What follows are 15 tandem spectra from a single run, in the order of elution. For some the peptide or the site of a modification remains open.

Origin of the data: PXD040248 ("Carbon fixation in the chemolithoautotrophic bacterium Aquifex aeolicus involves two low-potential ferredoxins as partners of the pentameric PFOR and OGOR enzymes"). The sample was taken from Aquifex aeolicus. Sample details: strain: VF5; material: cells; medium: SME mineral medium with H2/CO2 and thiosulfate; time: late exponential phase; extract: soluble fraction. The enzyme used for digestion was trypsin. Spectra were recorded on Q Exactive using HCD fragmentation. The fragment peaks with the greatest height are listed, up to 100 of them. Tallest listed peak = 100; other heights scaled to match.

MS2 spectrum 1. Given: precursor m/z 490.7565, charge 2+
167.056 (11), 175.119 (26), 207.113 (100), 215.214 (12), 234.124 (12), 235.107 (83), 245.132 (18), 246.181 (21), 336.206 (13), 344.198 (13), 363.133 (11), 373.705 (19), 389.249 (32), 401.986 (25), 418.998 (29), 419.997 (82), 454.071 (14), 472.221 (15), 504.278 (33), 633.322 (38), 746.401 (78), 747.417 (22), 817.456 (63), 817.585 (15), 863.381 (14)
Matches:
- YALEN(+0.98)NKK: high
Theoretical neutral mass: 979.4975 Da; Bond coverage: 5 of 7; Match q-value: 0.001; Neutral mass: 979.498 Da
Fragment matches: 207.113 (a2) | 235.107 (b2) | 373.705 (y6(2+)) | 389.249 (y3) | 504.278 (y4) | 633.322 (y5) | 746.401 (y6) | 817.456 (y7)

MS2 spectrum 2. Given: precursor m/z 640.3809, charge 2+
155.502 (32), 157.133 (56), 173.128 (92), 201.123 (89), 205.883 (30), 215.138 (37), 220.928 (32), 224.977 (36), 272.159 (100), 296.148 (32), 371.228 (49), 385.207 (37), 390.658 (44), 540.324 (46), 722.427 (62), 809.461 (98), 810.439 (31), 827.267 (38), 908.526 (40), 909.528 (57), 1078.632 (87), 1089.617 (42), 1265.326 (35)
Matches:
- TVAVVSHTVPIR at M+1: high
Theoretical neutral mass: 1277.7456 Da; Bond coverage: 5 of 11; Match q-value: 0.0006; Neutral mass: 1278.747 Da (M+1 peak)
Fragment matches: 173.128 (a2) | 201.123 (b2) | 272.159 (b3) | 371.228 (b4) | 722.427 (y6) | 809.461 (y7) | 908.526 (y8) | 909.528 (y8+i) | 1078.632 (y10)

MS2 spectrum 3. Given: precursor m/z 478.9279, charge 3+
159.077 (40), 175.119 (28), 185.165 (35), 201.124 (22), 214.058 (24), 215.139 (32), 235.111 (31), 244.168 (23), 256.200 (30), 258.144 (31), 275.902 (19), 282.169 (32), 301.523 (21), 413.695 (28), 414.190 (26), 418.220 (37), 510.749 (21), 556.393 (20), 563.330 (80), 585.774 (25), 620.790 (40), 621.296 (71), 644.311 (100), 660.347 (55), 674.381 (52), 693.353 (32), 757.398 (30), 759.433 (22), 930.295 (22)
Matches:
- NRFPELNPYRK at M+1: very high
Theoretical neutral mass: 1432.7575 Da; Bond coverage: 4 of 10; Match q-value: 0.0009; Neutral mass: 1433.762 Da (M+1 peak)
Fragment matches: 282.169 (y4(2+)) | 418.220 (b3) | 563.330 (y4) | 644.311 (b5) | 660.347 (y5-17) | 757.398 (b6)

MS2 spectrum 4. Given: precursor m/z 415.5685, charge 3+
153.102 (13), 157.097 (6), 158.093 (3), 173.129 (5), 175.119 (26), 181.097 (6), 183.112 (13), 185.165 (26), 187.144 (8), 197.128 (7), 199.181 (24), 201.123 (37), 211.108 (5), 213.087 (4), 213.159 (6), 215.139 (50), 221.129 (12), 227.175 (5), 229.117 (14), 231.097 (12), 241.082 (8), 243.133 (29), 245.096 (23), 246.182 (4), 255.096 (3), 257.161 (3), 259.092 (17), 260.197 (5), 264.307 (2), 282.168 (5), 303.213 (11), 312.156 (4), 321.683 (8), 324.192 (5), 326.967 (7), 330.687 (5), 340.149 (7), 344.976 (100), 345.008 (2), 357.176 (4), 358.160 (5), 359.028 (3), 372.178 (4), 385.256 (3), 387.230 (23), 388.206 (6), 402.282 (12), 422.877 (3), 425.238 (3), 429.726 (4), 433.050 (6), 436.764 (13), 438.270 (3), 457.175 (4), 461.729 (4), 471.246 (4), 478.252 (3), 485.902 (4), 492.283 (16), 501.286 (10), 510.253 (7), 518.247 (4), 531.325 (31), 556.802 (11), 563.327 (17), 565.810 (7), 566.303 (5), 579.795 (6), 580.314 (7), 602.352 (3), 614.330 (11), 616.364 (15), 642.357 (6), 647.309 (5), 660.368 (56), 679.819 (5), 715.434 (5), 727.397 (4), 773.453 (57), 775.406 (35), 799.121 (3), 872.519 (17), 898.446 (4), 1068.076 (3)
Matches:
- LEEVLEEVKR at M+1: very high
Theoretical neutral mass: 1242.6820 Da; Bond coverage: 9 of 9; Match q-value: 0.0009; Neutral mass: 1243.684 Da (M+1 peak)
Fragment matches: 158.093 (y1-17) | 175.119 (y1) | 185.165 (int VL-28) | 201.123 (int EV-28) | 211.108 (int EV-18) | 213.159 (int VL) | 215.139 (a2) | 229.117 (int EV) | 231.097 (int EE-28) | 241.082 (int EE-18) | 243.133 (b2) | 257.161 (y4-18(2+)) | 259.092 (int EE) | 303.213 (y2) | 321.683 (y5-18(2+)) | 330.687 (y5(2+)) | 340.149 (int EEV-18) | 358.160 (int EEV) | 372.178 (b3) | 385.256 (y3-17) | 387.230 (y6(2+)) | 402.282 (y3) | 436.764 (y7(2+)) | 471.246 (b4) | 492.283 (y8-18(2+)) | 501.286 (y8(2+)) | 531.325 (y4) | 556.802 (y9-18(2+)) | 565.810 (y9(2+)) | 642.357 (y5-18) | 660.368 (y5) | 773.453 (y6) | 872.519 (y7)

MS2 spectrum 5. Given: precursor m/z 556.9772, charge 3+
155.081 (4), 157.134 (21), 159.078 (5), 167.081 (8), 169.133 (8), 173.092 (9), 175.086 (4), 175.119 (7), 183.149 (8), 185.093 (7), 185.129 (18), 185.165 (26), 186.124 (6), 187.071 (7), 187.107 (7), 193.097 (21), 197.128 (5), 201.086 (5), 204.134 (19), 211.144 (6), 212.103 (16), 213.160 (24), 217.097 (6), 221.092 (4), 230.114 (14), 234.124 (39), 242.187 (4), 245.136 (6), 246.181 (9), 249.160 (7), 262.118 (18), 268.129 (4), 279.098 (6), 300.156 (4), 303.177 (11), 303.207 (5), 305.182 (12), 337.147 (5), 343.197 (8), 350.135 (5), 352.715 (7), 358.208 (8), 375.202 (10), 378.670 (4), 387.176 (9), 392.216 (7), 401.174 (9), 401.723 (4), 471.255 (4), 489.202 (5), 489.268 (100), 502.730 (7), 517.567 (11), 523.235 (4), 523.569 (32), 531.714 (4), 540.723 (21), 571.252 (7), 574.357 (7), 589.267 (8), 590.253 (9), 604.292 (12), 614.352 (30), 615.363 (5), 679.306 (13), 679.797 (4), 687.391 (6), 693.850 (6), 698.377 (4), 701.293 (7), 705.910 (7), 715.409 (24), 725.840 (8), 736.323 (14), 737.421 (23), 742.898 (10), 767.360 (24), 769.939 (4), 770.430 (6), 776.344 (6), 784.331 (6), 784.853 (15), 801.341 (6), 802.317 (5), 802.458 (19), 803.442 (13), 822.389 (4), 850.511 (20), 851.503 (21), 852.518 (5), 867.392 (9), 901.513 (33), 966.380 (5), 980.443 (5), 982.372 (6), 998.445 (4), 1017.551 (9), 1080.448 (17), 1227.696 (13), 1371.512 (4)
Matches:
- IAAGEPLTIKQE(+57.02)DVK: very low
- IAAGEPLTIKQED(+57.02)VK: very low
- IAAGEPLTIKQEDVK(+57.02): very low
- IAAGEPLTIK(+57.02)QEDVK: very low
The site of the modification is ambiguous.
Neutral mass: 1667.910 Da
Fragment matches, taking the likeliest candidate: 157.134 (a2) | 185.129 (b2) | 246.181 (y2) | 343.197 (y3-18) | 614.352 (y10(2+)) | 698.377 (y12-18(2+)) | 742.898 (y13(2+)) | 1017.551 (y8) | 1227.696 (y10)

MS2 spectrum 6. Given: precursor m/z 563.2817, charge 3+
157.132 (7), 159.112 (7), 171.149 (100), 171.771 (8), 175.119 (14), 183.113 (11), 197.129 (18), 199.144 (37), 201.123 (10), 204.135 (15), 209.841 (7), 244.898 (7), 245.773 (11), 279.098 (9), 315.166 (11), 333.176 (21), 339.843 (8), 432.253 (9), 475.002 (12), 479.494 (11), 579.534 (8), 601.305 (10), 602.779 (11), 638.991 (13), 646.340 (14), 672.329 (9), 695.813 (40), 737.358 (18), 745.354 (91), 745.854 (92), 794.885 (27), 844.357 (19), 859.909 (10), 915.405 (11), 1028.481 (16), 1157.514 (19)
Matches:
- VVVWDRDGDALEE(+57.02)K: very low
- VVVWDRDGDALEEK(+57.02): very low
The site of the modification is ambiguous.
Neutral mass: 1686.823 Da
Fragment matches, taking the likeliest candidate: 171.149 (a2) | 199.144 (b2) | 315.166 (y2-18) | 333.176 (y2) | 602.779 (y10(2+)) | 646.340 (y5) | 695.813 (y11(2+)) | 745.354 (y12(2+)) | 745.854 (y12(2+)+i) | 794.885 (y13(2+)) | 915.405 (y8-18)

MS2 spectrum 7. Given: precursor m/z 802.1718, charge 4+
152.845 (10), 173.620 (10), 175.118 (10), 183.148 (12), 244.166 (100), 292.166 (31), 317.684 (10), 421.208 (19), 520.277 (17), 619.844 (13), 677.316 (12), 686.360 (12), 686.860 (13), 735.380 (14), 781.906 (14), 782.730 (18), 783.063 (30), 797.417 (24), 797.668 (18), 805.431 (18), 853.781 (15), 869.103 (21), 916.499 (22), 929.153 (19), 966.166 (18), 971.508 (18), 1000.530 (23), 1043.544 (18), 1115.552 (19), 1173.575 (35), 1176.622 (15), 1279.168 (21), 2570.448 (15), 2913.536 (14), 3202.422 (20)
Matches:
- YKEVKPLPGSHYYVGIKEDGTQDILEPK at M+2: high
Theoretical neutral mass: 3202.6550 Da; Bond coverage: 10 of 27; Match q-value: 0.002; Neutral mass: 3204.658 Da (M+2 peak)
Fragment matches: 244.166 (y2) | 292.166 (b2) | 421.208 (b3) | 520.277 (b4) | 686.860 (y12(2+)) | 735.380 (b19(3+)) | 781.906 (b13(2+)) | 782.730 (y21(3+)) | 783.063 (y21(3+)+i) | 797.417 (precursor-17(4+)) | 797.668 (precursor-17(4+)+i) | 869.103 (b23(3+)) | 916.499 (b16(2+)) | 971.508 (y26(3+)) | 1000.530 (y9) | 1115.552 (y10) | 1173.575 (y21(2+))

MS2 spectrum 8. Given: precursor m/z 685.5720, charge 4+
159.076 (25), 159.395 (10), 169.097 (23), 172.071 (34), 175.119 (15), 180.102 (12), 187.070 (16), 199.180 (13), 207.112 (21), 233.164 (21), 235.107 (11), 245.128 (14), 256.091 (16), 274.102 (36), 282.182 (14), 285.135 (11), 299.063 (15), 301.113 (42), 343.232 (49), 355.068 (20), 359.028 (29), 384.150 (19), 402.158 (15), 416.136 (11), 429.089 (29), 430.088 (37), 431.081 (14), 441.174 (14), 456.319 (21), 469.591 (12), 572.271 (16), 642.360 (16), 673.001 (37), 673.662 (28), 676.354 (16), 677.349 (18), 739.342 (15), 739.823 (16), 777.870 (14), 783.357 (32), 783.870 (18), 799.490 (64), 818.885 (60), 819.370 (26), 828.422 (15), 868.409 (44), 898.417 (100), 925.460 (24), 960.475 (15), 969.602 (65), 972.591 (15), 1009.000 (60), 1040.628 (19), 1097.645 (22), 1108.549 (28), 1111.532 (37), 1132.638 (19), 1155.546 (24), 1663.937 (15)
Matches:
- NGEGESFPAIVASGEHSAVPHWESSR at M+2: high
Theoretical neutral mass: 2736.2528 Da; Bond coverage: 10 of 25; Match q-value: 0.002; Neutral mass: 2738.259 Da (M+2 peak)
Fragment matches: 172.071 (b2) | 175.119 (y1) | 245.128 (y2-17) | 256.091 (int GES-18) | 274.102 (int GES) | 282.182 (int PAI) | 301.113 (b3) | 673.001 (y19(3+)) | 783.357 (y14(2+)) | 818.885 (y15(2+)) | 868.409 (y16(2+)) | 898.417 (y7) | 960.475 (y18(2+)) | 1009.000 (y19(2+)) | 1155.546 (y10)

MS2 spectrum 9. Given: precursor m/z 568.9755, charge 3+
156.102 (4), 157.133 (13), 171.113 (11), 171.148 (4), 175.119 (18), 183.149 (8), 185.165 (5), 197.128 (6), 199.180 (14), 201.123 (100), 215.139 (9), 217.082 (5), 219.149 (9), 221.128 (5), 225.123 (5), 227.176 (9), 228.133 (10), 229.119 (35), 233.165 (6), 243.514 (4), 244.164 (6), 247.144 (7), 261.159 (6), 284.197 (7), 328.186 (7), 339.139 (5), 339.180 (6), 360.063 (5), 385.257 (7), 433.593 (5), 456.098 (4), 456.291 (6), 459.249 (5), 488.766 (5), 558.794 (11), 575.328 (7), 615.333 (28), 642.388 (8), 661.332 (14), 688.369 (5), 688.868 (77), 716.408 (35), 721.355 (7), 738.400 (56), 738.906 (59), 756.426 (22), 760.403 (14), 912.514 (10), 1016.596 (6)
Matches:
- DIVFIERDPYAPIR at M+1: very high
Theoretical neutral mass: 1702.9043 Da; Bond coverage: 8 of 13; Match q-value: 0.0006; Neutral mass: 1703.905 Da (M+1 peak)
Fragment matches: 175.119 (y1) | 201.123 (a2) | 219.149 (int VF-28) | 229.119 (b2) | 233.165 (int FI-28) | 247.144 (int VF) | 261.159 (int FI) | 328.186 (b3) | 385.257 (y3) | 456.291 (y4) | 558.794 (y9(2+)) | 615.333 (y10(2+)) | 688.868 (y11(2+)) | 716.408 (y6) | 738.400 (y12(2+)) | 738.906 (y12(2+)+i)

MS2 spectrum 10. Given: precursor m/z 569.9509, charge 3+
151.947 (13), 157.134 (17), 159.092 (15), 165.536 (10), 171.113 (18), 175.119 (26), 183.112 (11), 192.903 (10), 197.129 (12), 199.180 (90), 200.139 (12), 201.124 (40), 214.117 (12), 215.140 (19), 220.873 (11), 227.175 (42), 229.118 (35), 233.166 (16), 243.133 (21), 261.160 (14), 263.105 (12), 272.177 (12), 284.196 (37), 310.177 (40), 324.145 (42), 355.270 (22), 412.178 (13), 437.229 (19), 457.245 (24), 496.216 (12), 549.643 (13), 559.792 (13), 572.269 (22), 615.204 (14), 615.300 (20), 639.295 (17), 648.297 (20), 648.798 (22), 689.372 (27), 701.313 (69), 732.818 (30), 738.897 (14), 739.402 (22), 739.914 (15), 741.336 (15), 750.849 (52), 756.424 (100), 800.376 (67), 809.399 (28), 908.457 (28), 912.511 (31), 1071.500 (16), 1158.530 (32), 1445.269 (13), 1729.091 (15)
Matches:
- ILWHSN(+0.98)GVVEDFYK: very high
Theoretical neutral mass: 1706.8304 Da; Bond coverage: 10 of 13; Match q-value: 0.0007; Neutral mass: 1706.831 Da
Fragment matches: 159.092 (imm. W) | 199.180 (a2) | 201.124 (int VE-28) | 227.175 (b2) | 229.118 (int VE) | 310.177 (y2) | 324.145 (int WH) | 437.229 (int LWH) | 457.245 (y3) | 559.792 (b10-18(2+)) | 572.269 (y4) | 639.295 (y11-18(2+)) | 648.297 (y11(2+)) | 648.798 (y11(2+)+i) | 701.313 (y5) | 732.818 (y12-17(2+)) | 741.336 (y12(2+)) | 800.376 (y6) | 809.399 (b7) | 908.457 (b8) | 1071.500 (y9) | 1158.530 (y10)

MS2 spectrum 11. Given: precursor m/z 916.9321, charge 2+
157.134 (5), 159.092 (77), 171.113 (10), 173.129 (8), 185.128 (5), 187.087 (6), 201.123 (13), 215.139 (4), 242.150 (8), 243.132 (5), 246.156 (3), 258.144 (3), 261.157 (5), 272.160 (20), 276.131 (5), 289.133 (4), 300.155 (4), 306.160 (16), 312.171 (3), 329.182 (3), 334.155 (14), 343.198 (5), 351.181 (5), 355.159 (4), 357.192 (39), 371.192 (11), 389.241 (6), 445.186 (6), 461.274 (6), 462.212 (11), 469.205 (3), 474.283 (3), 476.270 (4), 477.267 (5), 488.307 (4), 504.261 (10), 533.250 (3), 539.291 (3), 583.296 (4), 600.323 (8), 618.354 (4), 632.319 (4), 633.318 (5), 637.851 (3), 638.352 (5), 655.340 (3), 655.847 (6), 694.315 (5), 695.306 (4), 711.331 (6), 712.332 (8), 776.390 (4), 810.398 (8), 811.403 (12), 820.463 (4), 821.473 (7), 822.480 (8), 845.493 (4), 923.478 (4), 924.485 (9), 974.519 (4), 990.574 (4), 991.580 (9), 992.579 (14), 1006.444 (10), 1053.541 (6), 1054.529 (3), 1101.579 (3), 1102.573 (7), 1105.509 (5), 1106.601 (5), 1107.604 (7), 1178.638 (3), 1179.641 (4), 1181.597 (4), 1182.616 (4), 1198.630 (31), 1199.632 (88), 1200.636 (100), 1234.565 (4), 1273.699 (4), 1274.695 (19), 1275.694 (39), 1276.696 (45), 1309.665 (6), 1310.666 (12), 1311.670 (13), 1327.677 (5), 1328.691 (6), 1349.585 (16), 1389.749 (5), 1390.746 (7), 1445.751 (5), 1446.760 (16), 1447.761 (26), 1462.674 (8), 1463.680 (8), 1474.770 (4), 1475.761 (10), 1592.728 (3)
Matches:
- AGIEIDEVN(+0.98)DWESLNK: high
Theoretical neutral mass: 1831.8476 Da; Bond coverage: 9 of 15; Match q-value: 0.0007; Neutral mass: 1831.850 Da
Fragment matches: 159.092 (imm. W) | 242.150 (b3) | 261.157 (y2) | 343.198 (a4) | 371.192 (b4) | 461.274 (y4) | 776.390 (y6) | 1006.444 (y8) | 1105.509 (y9) | 1234.565 (y10) | 1349.585 (y11) | 1462.674 (y12) | 1463.680 (y12+i)

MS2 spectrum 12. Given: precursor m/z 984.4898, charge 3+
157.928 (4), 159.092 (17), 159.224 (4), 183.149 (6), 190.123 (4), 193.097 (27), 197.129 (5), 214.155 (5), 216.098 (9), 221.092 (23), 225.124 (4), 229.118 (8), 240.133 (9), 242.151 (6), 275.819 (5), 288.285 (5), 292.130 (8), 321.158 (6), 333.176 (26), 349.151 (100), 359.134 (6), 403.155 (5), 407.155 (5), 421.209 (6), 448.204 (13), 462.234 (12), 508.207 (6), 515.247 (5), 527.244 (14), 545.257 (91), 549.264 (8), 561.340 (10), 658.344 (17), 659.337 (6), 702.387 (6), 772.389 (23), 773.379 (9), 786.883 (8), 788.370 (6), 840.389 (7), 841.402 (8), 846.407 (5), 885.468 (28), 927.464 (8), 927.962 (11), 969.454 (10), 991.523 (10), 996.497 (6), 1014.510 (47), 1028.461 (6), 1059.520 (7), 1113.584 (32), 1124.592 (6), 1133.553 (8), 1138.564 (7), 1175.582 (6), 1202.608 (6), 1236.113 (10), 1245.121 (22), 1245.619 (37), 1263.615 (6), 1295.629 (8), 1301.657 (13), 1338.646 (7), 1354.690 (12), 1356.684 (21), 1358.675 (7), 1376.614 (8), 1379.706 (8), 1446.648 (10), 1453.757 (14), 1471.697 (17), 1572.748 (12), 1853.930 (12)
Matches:
- GYQISQYEKPLATNGWVELNLPN(+0.98)GEK at M+2: moderate
Neutral mass: 2950.448 Da (M+2 peak)
Fragment matches: 159.092 (imm. W) | 193.097 (a2) | 214.155 (int QI-28) | 216.098 (int SQ) | 221.092 (b2) | 229.118 (int VE) | 242.151 (int QI) | 292.130 (int YQ) | 321.158 (a3) | 333.176 (y3) | 349.151 (b3) | 421.209 (int YEK) | 448.204 (y4) | 462.234 (b4) | 508.207 (int SQYE) | 527.244 (y5-18) | 545.257 (y5) | 549.264 (b5) | 658.344 (y6) | 772.389 (y7) | 840.389 (b7) | 885.468 (y8) | 996.497 (y9-18) | 1014.510 (y9) | 1113.584 (y10) | 1236.113 (y22-17(2+)) | 1356.684 (y12)

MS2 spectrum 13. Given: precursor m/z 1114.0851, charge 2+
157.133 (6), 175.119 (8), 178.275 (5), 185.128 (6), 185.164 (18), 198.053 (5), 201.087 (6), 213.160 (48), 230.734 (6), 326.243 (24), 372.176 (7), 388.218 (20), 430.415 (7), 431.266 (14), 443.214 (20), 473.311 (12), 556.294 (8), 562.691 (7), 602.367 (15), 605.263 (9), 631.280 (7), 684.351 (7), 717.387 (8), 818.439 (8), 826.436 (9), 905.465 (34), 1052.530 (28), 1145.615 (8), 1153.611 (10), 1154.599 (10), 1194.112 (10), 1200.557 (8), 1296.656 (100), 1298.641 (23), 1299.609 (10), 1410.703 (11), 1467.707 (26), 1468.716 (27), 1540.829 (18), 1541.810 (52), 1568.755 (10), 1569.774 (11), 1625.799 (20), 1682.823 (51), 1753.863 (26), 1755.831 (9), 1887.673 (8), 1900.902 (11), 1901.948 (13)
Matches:
- IVIFAGGTGNPFFSTDTAAALR at M+1: very high
Theoretical neutral mass: 2225.1481 Da; Bond coverage: 15 of 21; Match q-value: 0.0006; Neutral mass: 2226.156 Da (M+1 peak)
Fragment matches: 157.133 (int AL-28) | 175.119 (y1) | 185.128 (int AL) | 185.164 (a2) | 213.160 (b2) | 326.243 (b3) | 431.266 (int VIFA) | 473.311 (b4) | 602.367 (y6) | 717.387 (y7) | 818.439 (y8) | 905.465 (y9) | 1052.530 (y10) | 1296.656 (y12) | 1410.703 (y13) | 1467.707 (y14) | 1468.716 (y14+i) | 1568.755 (y15) | 1625.799 (y16) | 1682.823 (y17) | 1753.863 (y18) | 1900.902 (y19)

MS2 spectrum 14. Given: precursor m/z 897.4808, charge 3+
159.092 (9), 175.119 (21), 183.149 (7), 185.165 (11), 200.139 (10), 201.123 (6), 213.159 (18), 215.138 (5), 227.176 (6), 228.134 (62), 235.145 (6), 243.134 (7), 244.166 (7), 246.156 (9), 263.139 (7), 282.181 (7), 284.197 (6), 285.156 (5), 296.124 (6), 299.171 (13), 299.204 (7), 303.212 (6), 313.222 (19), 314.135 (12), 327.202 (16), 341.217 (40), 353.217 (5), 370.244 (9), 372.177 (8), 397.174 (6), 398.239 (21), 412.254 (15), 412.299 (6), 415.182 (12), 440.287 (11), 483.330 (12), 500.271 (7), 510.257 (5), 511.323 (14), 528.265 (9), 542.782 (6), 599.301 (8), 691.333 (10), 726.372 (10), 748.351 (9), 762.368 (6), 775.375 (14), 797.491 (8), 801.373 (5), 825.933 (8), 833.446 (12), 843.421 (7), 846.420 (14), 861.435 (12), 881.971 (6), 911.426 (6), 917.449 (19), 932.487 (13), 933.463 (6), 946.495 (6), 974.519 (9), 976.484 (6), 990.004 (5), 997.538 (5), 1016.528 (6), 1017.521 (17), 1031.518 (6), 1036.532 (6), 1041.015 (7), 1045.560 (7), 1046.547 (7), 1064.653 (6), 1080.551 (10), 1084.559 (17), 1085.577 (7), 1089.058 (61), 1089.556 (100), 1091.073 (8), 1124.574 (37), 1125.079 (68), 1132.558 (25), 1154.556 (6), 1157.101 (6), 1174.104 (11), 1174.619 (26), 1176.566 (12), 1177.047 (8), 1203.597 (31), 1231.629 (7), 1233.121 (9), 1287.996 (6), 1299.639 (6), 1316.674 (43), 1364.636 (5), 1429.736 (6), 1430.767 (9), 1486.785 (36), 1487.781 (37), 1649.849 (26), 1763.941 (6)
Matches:
- GGIIVAPTDTLYGILADATNEEAVKR at M+3: very high
Theoretical neutral mass: 2686.4178 Da; Bond coverage: 16 of 25; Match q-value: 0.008; Neutral mass: 2689.421 Da (M+3 peak)
Fragment matches: 175.119 (y1) | 200.139 (a3) | 228.134 (b3) | 284.197 (int GII) | 296.124 (int PTD-18) | 303.212 (y2) | 313.222 (a4) | 314.135 (int PTD) | 341.217 (b4) | 415.182 (int PTDT) | 440.287 (b5) | 483.330 (a6) | 511.323 (b6) | 528.265 (int PTDTL) | 691.333 (int PTDTLY) | 881.971 (y16(2+)) | 932.487 (y17(2+)) | 946.495 (y8) | 990.004 (y18(2+)) | 1017.521 (y9) | 1031.518 (y19-18(2+)) | 1080.551 (y20-17(2+)) | 1089.058 (y20(2+)) | 1089.556 (y20(2+)+i) | 1124.574 (y21(2+)) | 1125.079 (y21(2+)+i) | 1132.558 (y10) | 1174.104 (y22(2+)) | 1203.597 (y11) | 1299.639 (y12-17) | 1316.674 (y12) | 1486.785 (y14) | 1487.781 (y14+i) | 1649.849 (y15)

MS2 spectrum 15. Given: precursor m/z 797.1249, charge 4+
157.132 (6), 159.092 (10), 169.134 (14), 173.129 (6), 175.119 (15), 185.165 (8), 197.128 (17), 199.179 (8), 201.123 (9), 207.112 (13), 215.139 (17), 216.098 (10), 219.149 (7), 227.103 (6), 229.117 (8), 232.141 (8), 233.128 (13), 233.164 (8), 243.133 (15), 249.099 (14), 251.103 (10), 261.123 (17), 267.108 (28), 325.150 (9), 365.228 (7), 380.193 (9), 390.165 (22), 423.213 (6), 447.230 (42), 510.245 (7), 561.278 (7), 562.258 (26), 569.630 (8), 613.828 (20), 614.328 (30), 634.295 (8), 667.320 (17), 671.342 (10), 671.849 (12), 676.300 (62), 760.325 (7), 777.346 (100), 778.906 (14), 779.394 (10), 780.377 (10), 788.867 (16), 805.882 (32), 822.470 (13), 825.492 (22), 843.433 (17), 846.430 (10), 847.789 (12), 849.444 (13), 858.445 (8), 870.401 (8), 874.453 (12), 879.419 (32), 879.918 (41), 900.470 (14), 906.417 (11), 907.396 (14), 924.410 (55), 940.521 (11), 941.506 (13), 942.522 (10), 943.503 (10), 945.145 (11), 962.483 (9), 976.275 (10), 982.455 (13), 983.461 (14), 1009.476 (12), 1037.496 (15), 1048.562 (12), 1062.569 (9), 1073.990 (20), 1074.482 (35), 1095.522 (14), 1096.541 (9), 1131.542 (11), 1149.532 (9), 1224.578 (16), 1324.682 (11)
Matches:
- EHLGMVEWLEKEEFPYELFTNDGSAGR at M+2: very high
Theoretical neutral mass: 3182.4655 Da; Bond coverage: 17 of 26; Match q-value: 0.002; Neutral mass: 3184.470 Da (M+2 peak)
Fragment matches: 159.092 (imm. W) | 175.119 (y1) | 201.123 (int VE-28) | 215.139 (int LE-28) | 216.098 (int TN) | 229.117 (int VE) | 232.141 (y2) | 233.128 (int PY-28) | 243.133 (int LE) | 249.099 (b2-18) | 261.123 (int PY) | 267.108 (b2) | 380.193 (b3) | 390.165 (int PYE) | 447.230 (y5) | 510.245 (y10-18(2+)) | 562.258 (y6) | 667.320 (b6) | 676.300 (y7) | 760.325 (y8-17) | 777.346 (y8) | 805.882 (b13(2+)) | 870.401 (b14-18(2+)) | 879.419 (b14(2+)) | 879.918 (b14(2+)+i) | 906.417 (y9-18) | 907.396 (y9-17) | 924.410 (y9) | 982.455 (b8) | 983.461 (b8+i) | 1009.476 (b16(2+)) | 1037.496 (y10) | 1073.990 (b17(2+)) | 1095.522 (b9) | 1149.532 (y11-17) | 1224.578 (b10)